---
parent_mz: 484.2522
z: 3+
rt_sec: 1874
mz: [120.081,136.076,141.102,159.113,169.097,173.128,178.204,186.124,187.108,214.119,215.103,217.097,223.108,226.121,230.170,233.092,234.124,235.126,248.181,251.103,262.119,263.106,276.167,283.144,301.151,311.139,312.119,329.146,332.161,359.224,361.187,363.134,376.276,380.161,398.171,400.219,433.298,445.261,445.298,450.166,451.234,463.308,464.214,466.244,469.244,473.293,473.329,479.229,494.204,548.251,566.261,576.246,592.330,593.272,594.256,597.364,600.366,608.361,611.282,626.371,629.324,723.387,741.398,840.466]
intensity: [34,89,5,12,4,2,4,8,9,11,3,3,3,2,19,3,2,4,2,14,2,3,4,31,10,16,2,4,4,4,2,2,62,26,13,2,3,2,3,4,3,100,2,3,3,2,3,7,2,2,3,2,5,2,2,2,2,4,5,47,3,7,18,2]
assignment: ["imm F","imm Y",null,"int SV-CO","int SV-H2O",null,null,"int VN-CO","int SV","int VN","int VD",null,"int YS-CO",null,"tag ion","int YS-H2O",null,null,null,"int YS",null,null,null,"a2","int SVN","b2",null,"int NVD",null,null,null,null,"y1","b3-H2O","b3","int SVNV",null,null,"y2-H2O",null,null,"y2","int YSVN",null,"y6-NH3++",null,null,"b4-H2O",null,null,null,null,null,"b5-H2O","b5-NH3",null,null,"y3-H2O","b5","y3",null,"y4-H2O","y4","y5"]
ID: FYSVNVDYSK[+229.1629]
Confidence: 99%
Could also be: nothing close
PTMs: a TMT 6/10/11-plex tag on K10 | Precursor mass error: +0.3 ppm | From protein: Cytochrome c oxidase subunit NDUFA4 (Ndufa4, Q62425) | Species: Mus musculus | Measured neutral mass: 1449.735 Da | Order not fixed by the main ion series: F1-Y2, V4-N5

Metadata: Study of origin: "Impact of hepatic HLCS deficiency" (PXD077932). This sample is of Mus musculus origin. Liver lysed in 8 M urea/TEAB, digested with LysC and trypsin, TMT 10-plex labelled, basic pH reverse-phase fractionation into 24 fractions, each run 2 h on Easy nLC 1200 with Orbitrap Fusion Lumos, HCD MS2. Experimental condition: run type: fraction series; material: liver; genotype: Hlcs floxed; time: 24 h fasted; tmt mix: eGFP-injected control and iCre-injected Hlcs liver knockout; fraction: 1. Digest: trypsin. Precursors were fragmented using HCD; instrument: Orbitrap Fusion Lumos.